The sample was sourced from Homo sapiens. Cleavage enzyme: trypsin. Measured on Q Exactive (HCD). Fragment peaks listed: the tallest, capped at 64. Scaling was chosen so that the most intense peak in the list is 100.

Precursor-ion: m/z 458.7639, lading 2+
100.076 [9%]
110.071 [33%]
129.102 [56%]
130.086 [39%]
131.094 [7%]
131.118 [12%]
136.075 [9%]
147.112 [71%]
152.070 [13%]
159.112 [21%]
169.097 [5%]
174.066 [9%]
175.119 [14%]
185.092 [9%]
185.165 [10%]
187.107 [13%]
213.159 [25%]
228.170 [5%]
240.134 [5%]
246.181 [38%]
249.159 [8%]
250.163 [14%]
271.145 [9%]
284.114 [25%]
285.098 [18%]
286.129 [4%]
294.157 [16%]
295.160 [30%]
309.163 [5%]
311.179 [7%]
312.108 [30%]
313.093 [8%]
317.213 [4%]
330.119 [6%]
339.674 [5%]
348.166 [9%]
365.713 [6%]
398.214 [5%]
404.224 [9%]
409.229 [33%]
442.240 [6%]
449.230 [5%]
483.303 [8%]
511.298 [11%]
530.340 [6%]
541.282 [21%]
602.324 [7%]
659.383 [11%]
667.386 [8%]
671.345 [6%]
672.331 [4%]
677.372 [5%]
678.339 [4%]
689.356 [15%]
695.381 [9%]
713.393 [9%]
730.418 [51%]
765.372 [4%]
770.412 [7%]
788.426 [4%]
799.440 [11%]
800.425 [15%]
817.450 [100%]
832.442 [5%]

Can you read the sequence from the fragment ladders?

A precursor at m/z 458.7639 with charge 2+ means a neutral mass of 915.513 Da.

y-ion ladder, read starting at the C-terminus, from H2O plus a proton (19.018):
y1 147.112: +128.094 = K
y(n) 530.340: +383.228 = an unassigned stretch
y(n) 659.383: +129.043 = E
y(n) 730.418: +71.035 = A
y(n) 817.450: +87.032 = S
Remaining mass between the last y ion and MH+: 99.07 = V

b series, reading in from the N-terminus, initial value a proton (1.007):
b2 187.107: +186.100 = perhaps S + V (order unknown)
b(n) 770.412: +583.305 = an unassigned stretch
MH+ minus water minus the last b ion: 128.10 = K

These singly charged ions give only part of the sequence: VSAE[gap 383.228]K.

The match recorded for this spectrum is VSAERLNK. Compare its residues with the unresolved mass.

- RLN: calculated 383.228, observed 383.228
Its calculated mass is 915.514 Da, and the precursor gives 915.513.

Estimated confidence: 99%
Peak annotations: 817.450 y7 | 147.112 y1 | 129.102 y1-H2O | 730.418 y6 | 130.086 y1-NH3 | 409.229 y7²⁺ | 159.112 a2 | 800.425 y7-NH3 | 187.107 b2 | 659.383 y5 | 799.440 y7-H2O | 713.393 y6-NH3 | 770.412 b7 | 365.713 y6²⁺ | 530.340 y4 | 169.097 b2-H2O | 240.134 b3-H2O